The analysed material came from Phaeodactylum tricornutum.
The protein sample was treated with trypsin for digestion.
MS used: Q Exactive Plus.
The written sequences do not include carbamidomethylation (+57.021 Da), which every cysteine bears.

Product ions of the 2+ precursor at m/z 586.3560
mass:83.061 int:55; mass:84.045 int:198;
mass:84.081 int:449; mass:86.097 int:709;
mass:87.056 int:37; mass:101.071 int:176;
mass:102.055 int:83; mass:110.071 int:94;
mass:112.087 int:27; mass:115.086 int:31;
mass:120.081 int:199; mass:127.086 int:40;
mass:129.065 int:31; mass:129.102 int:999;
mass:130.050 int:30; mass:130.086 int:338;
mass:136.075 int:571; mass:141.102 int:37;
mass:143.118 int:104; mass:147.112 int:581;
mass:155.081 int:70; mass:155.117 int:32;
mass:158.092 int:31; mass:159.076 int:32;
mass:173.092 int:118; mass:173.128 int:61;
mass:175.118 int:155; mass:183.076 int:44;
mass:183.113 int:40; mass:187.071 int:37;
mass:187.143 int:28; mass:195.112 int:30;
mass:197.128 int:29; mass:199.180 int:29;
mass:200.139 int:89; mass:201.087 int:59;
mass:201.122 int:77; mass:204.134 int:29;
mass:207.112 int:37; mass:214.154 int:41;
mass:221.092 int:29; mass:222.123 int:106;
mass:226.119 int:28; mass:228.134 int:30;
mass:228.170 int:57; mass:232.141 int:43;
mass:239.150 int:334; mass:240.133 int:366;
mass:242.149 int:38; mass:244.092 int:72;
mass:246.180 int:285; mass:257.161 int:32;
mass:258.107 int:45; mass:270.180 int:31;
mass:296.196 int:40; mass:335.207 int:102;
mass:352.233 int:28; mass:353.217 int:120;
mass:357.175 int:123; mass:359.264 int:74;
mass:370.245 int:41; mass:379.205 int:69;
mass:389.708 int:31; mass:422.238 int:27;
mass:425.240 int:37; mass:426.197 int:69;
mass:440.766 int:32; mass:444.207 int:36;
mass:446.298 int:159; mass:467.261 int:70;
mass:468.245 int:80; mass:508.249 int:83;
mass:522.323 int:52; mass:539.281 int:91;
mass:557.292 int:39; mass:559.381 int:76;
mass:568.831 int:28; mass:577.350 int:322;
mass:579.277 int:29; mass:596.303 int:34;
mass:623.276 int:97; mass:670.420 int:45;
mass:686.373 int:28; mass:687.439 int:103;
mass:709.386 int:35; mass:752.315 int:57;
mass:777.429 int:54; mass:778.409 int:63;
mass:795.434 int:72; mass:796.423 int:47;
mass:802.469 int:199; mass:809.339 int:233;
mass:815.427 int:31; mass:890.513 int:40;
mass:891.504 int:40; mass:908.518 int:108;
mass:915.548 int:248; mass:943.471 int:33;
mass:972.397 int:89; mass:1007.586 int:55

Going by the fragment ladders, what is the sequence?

Precursor m/z 586.3560 at 2+ works out to 1170.697 Da neutral mass.

y series, read from the C-terminus, beginning at water plus a proton (19.018):
y1 147.112: +128.094 = K
y2 246.180: +99.068 = V
y3 359.264: +113.084 = L/I
y4 446.298: +87.034 = S
y5 559.381: +113.083 = L/I
y6 687.439: +128.058 = Q
y7 802.469: +115.030 = D
y8 915.548: +113.079 = L/I
Difference between MH+ and the last y ion: 256.16 = perhaps K + Q (order unknown)

b series from the N-terminal end, starting value H+ (1.007):
b2 257.161: +256.154 = perhaps K + Q (order unknown)
b3 370.245: +113.084 = L/I

The steps fix {256.154}LDQLSLVK, where a mass stands for residues that they leave open. L is written for L/I.

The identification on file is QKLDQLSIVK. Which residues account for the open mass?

The gap of 256.154 is QK, calculated 256.154.
Peptide mass: 1170.697 Da (calculated).

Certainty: almost certain, 99%
Assignments: 147.112 y1, 246.180 y2, 359.264 y3, 446.298 y4, 559.381 y5, 687.439 y6, 802.469 y7, 915.548 y8, 522.323 y9(2+), 257.161 b2, 370.245 b3, 129.102 y1-H2O, 130.086 y1-NH3, 228.170 y2-H2O, 239.150 b2-H2O, 240.133 b2-NH3, 352.233 b3-H2O, 353.217 b3-NH3, 467.261 b4-H2O, 468.245 b4-NH3, 596.303 b5-NH3, 709.386 b6-NH3, 795.434 b7-H2O, 796.423 b7-NH3, 908.518 b8-H2O, 1007.586 b9-H2O, 101.071 a1, 577.350 p-H2O(2+), 173.128 int LS-CO, 183.113 int LS-H2O, 201.122 int LS, 214.154 int QL-CO, 242.149 int QL, 244.092 int DQ, 357.175 int LDQ, 444.207 int DQLS, 84.045 imm Q-NH3, 84.081 imm K-NH3, 86.097 imm L/I
Likely co-fragmented peptide: EAYGEDEFGR, 2+, precursor 586.75. Ions: 175.118 y1, 201.087 b2, 232.141 y2, 379.205 y3, 508.249 y4, 623.276 y5, 752.315 y6, 809.339 y7